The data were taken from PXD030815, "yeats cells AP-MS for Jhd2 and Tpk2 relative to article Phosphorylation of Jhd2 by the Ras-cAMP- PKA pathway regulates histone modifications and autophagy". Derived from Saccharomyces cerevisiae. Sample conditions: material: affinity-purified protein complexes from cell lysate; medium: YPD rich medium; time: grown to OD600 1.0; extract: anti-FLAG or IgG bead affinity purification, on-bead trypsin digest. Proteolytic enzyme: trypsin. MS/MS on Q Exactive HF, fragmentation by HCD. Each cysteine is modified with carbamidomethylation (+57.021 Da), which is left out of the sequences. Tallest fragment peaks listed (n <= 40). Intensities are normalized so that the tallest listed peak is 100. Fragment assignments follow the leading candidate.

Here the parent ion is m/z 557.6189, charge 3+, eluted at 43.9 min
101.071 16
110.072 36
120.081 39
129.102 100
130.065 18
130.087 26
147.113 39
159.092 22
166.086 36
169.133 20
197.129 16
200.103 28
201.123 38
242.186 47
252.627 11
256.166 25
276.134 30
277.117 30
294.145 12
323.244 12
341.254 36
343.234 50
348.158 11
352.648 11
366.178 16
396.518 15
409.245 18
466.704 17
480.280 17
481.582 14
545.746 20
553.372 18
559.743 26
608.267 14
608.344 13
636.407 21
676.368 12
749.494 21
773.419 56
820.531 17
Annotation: 147.11 = y1 +K; 343.23 = y3 +PV; 553.37 = y5 +PL; 481.58 = y12^3+; 366.18 = b3 +DLH; 466.70 = b8^2+; 559.74 = b9^2+ +W; 608.27 = b10^2+ +P; 129.10 = y1-H2O; 130.09 = y1-NH3; 201.12 = a2; 110.07 = Imm-H; 159.09 = Imm-W
Interpretation: DLHAWHGDWPLPVK, probability 0.90
Modified residues: none | Monoisotopic mass: 1669.8365 Da | Mass error: -1.0 ppm | Explained intensity: 41% | Bonds covered: 7 of 13 | Specificity: one end was not made by the enzyme | Order not shown by the fragments: D1-L2, A4-D8, P12-V13